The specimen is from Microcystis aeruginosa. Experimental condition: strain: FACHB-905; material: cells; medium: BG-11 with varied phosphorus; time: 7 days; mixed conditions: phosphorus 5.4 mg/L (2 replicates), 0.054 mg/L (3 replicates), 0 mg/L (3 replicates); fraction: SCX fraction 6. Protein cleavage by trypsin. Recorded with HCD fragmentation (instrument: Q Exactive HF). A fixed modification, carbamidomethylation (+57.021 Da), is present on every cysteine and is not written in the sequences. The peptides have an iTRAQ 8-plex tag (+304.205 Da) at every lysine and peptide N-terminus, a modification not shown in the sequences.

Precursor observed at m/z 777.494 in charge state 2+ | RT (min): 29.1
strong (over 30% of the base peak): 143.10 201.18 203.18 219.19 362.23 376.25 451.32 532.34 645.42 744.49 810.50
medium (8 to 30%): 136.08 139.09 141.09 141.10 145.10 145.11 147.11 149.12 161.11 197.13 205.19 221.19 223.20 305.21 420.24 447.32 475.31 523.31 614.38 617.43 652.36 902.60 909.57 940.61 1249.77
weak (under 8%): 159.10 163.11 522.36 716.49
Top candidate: GLGIVPVYK [99%]
Modified residues: only the fixed ones | Elemental formula: C60[13C]14H124N16[15N]2O17 | Monoisotopic mass: 1552.9802 Da | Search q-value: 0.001 | Protein: Carbamoyl phosphate synthase large chain (pyrA, B0JWX7) | Position in protein: 518-526 | Organism: Microcystis aeruginosa | Order taken from the database: P6-V7
Fragment assignments:
y1 451.32
y2 614.38
y4 810.50
y5 909.57
b1 362.23
b2 475.31
b3 532.34
b4 645.42
b5 744.49
b7 940.61
a2 447.32
a4 617.43
a5 716.49
internal-VP 197.13
immonium Y 136.08
whole tag 305.21